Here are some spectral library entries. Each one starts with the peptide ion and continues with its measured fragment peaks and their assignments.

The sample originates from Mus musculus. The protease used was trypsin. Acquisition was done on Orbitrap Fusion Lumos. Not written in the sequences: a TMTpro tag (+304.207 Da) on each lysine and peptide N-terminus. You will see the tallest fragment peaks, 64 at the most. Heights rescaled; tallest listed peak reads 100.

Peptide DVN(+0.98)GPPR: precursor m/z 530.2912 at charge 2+
- 110.071 | 3
- 112.087 | 1 = Imm-R-17
- 155.081 | 3 = int GP
- 158.092 | 2 = y1-17
- 174.055 | 1
- 175.119 | 11 = y1
- 212.139 | 2
- 229.129 | 2
- 230.170 | 5
- 233.180 | 2
- 255.145 | 4 = y2-17
- 262.151 | 4
- 272.172 | 1 = y2
- 305.214 | 2 = whole tag
- 309.192 | 2
- 312.166 | 1
- 317.672 | 2
- 322.241 | 1
- 352.198 | 7 = y3-17
- 364.252 | 1
- 369.225 | 6 = y3
- 406.208 | 2
- 408.211 | 2
- 408.237 | 1 = y4-18
- 409.219 | 6 = y4-17
- 411.226 | 3
- 420.241 | 9 = b1
- 426.246 | 100 = y4
- 447.234 | 1
- 451.320 | 2
- 464.261 | 3
- 481.752 | 1
- 492.309 | 1
- 498.281 | 2
- 498.758 | 23
- 505.203 | 3
- 519.309 | 4 = b2
- 521.285 | 1 = parent-18^2
- 536.338 | 1
- 541.274 | 2 = y5
- 562.352 | 1
- 579.289 | 3
- 634.337 | 36 = b3
- 639.342 | 2
- 640.341 | 16 = y6
- 654.234 | 1
- 673.347 | 1 = b4-18
- 678.357 | 6
- 691.358 | 20 = b4
- 738.345 | 1
- 788.411 | 1 = b5
- 815.416 | 2
- 830.413 | 2
- 835.374 | 4
- 839.386 | 4
- 881.415 | 2
- 885.428 | 2
- 887.435 | 4
- 890.470 | 1
- 898.437 | 8
- 901.586 | 2
- 902.450 | 13
- 902.587 | 4
- 962.497 | 2
Match confidence: 99%

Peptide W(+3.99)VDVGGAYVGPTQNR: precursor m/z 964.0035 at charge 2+
- 112.087 | 3 = Imm-R-17
- 136.075 | 5 = Imm-Y
- 142.719 | 3
- 152.724 | 3
- 158.092 | 3 = y1-17
- 165.785 | 3
- 169.064 | 3
- 175.119 | 14 = y1
- 182.024 | 3
- 219.189 | 3
- 222.168 | 3
- 230.170 | 18
- 232.176 | 4
- 248.192 | 4
- 305.214 | 12 = whole tag
- 310.537 | 4
- 322.241 | 31
- 349.150 | 5 = int GGAY
- 400.657 | 5
- 442.431 | 4
- 495.288 | 44 = b1
- 566.362 | 7 = a2
- 594.356 | 12 = b2
- 598.292 | 8 = y5-17
- 615.318 | 9 = y5
- 619.373 | 4
- 655.316 | 13 = y6-17
- 665.914 | 4
- 672.342 | 16 = y6
- 709.384 | 46 = b3
- 762.443 | 4
- 771.407 | 6 = y7
- 808.448 | 8 = b4
- 865.466 | 4 = b5
- 875.526 | 6
- 935.472 | 6
- 946.501 | 5
- 955.499 | 8 = parent-17^2
- 993.532 | 14 = b7
- 1062.531 | 7 = y10
- 1064.358 | 4
- 1119.552 | 24 = y11
- 1156.598 | 7 = b8
- 1157.595 | 14
- 1193.598 | 5
- 1201.614 | 6
- 1218.623 | 36 = y12
- 1219.624 | 100
- 1219.775 | 7
- 1255.668 | 5 = b9
- 1333.645 | 10 = y13
- 1334.654 | 33
- 1432.731 | 8 = y14
- 1433.723 | 23
- 1605.750 | 5
- 1606.771 | 24
- 1623.801 | 8
- 1681.858 | 4
- 1695.822 | 5
- 1698.847 | 8
- 1749.838 | 6
- 1766.864 | 33
- 1798.859 | 7
- 1902.047 | 5
Match confidence: 90%

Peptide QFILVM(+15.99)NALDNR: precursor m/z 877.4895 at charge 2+
- 110.071 | 4
- 136.075 | 4
- 158.092 | 4 = y1-17
- 175.118 | 14 = y1
- 230.170 | 21
- 233.180 | 8
- 261.159 | 3 = int FI
- 272.135 | 15 = y2-17
- 289.161 | 98 = y2
- 305.214 | 19 = whole tag
- 319.192 | 3
- 323.224 | 3
- 388.288 | 4
- 392.247 | 4
- 404.188 | 4 = y3
- 405.278 | 12 = a1
- 406.261 | 5
- 418.298 | 8
- 433.272 | 47 = b1
- 451.319 | 15
- 463.284 | 4
- 516.228 | 4
- 517.272 | 4 = y4
- 522.356 | 5
- 529.237 | 5
- 531.382 | 5
- 548.372 | 6
- 552.346 | 9 = a2
- 580.341 | 32 = b2
- 588.309 | 6 = y5
- 634.348 | 3
- 642.320 | 4
- 665.431 | 10 = a3
- 685.326 | 3 = y6-17
- 693.424 | 37 = b3
- 699.341 | 6
- 702.351 | 7 = y6
- 714.354 | 3
- 758.365 | 4
- 778.513 | 5 = a4
- 785.388 | 13 = y7-64
- 806.508 | 38 = b4
- 884.456 | 14 = y8-64
- 905.576 | 22 = b5
- 997.540 | 17 = y9-64
- 1110.625 | 11 = y10-64
- 1161.583 | 4
- 1174.638 | 4
- 1257.693 | 24 = y11-64
- 1321.692 | 6 = y11
- 1385.751 | 6
- 1401.796 | 6 = b10-64
- 1457.778 | 3
- 1460.797 | 10
- 1511.787 | 4
- 1515.812 | 7
- 1528.820 | 20
- 1529.822 | 49
- 1593.825 | 9
- 1596.853 | 7
- 1618.922 | 9
- 1672.935 | 5
- 1689.957 | 100
- 1738.930 | 4
Match confidence: 90%

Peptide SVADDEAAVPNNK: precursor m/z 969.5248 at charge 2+
- 110.659 | 4
- 113.717 | 4
- 124.519 | 4
- 137.500 | 4
- 164.711 | 4
- 165.414 | 4
- 184.503 | 4
- 230.170 | 16
- 246.195 | 6
- 251.381 | 5
- 305.213 | 13 = whole tag
- 325.197 | 6
- 341.607 | 6
- 369.213 | 12
- 388.287 | 8
- 392.245 | 20 = b1
- 451.319 | 13 = y1
- 466.265 | 47
- 491.312 | 12 = b2
- 505.329 | 22
- 562.349 | 10 = b3
- 565.363 | 9 = y2
- 601.766 | 6
- 608.091 | 5
- 645.422 | 9
- 677.379 | 15 = b4
- 735.617 | 7
- 742.475 | 16
- 759.435 | 9 = y4-17
- 776.457 | 100 = y4
- 792.401 | 13 = b5
- 875.527 | 8 = y5
- 921.449 | 9 = b6
- 961.515 | 9
- 992.480 | 19 = b7
- 1063.517 | 43 = b8
- 1162.592 | 18 = b9
- 1163.590 | 39
- 1778.896 | 9
Match confidence: 99%